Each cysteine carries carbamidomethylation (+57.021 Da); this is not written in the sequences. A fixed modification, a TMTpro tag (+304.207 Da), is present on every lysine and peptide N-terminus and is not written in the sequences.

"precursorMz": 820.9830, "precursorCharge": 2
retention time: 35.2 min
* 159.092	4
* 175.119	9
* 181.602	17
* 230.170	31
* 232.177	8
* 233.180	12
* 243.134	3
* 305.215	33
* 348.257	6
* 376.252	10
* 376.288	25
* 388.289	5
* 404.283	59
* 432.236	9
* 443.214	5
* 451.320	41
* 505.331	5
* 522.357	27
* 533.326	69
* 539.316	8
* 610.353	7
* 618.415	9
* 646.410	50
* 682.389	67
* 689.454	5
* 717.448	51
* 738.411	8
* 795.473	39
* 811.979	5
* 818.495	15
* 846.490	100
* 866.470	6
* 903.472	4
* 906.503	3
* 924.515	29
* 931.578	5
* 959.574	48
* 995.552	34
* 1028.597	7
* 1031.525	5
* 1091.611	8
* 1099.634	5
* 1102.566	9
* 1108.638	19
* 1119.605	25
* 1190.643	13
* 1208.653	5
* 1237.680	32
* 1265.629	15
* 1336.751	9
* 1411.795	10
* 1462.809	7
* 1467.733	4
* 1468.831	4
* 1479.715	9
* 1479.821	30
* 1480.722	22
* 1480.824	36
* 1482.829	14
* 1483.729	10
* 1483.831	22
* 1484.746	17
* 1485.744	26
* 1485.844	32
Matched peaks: 451.320 (y1 +K) | 522.357 (y2 +A) | 682.389 (y3 +C) | 795.473 (y4 +I) | 924.515 (y5 +E) | 995.552 (y6 +A) | 1108.638 (y7 +L) | 1237.680 (y8 +E) | 404.283 (b1 +V) | 533.326 (b2 +E) | 646.410 (b3 +L) | 717.448 (b4 +A) | 846.490 (b5 +E) | 959.574 (b6 +I) | 1119.605 (b7 +C) | 1190.643 (b8 +A) | 906.503 (y5-H2O) | 1091.611 (y7-NH3) | 376.288 (a1) | 505.331 (a2) | 618.415 (a3) | 689.454 (a4) | 818.495 (a5) | 931.578 (a6) | 811.979 (p-H2O++) | 243.134 (int(EL)) | 443.214 (int(ELAE)) | 305.215 (tag ion)
Best candidate: VELAEICAK [99%]
Elemental formula: C60[13C]14H127N13[15N]4O21S; Calculated mass: 1639.9464 Da; Mass error: +3.1 ppm; Explained intensity: 65%; Bonds covered: 8 of 8; Taxon: Mus musculus; Neutral mass: 1639.951 Da

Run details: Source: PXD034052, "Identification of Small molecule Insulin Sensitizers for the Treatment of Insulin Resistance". Sample from Mus musculus. Sample conditions: multiplex: pooled TMTpro-16plex channels of mixed experimental conditions. enzyme=trypsin. MS/MS on Orbitrap Eclipse, fragmentation by HCD.